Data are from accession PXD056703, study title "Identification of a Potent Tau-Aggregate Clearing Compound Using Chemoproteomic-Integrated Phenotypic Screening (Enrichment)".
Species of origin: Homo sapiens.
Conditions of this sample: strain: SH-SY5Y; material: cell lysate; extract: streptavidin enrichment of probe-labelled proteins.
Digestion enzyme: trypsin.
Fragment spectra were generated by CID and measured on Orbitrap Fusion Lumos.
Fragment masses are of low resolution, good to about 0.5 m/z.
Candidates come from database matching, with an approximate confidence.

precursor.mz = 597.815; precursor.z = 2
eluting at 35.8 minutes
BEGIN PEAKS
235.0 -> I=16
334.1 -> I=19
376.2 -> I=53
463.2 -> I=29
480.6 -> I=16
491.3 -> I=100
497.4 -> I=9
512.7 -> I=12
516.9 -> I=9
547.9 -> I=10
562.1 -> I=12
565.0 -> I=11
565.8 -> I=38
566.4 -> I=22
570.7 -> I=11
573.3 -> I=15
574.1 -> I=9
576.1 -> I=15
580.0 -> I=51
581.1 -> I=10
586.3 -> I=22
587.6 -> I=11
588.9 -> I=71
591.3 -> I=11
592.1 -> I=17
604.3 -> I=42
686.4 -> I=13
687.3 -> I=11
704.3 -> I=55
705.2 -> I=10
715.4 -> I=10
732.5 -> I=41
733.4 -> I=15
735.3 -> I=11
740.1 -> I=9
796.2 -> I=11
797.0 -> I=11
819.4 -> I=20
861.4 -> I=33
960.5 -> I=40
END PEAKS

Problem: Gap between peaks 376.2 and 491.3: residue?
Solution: The gap equals 115.1 and corresponds to aspartate (D), which has a residue mass of 115.0.

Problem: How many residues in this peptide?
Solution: It contains 8 residues.

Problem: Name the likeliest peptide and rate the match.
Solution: SM[Oxidation]VEQLDK[TMT6plex] (0.99)

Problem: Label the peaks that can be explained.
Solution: 235.0 b2+, 334.1 b3+, 376.2 y1+, 463.2 b4+, 491.3 y2+, 586.3 y3-H2O+, 588.9 precursor-H2O++, 591.3 b5+, 604.3 y3+, 686.4 b6-H2O+, 704.3 b6+, 705.2 b6+ iso1, 715.4 y4-NH3+, 732.5 y4+, 733.4 y4+ iso1, 819.4 b7+, 861.4 y5+, 960.5 y6+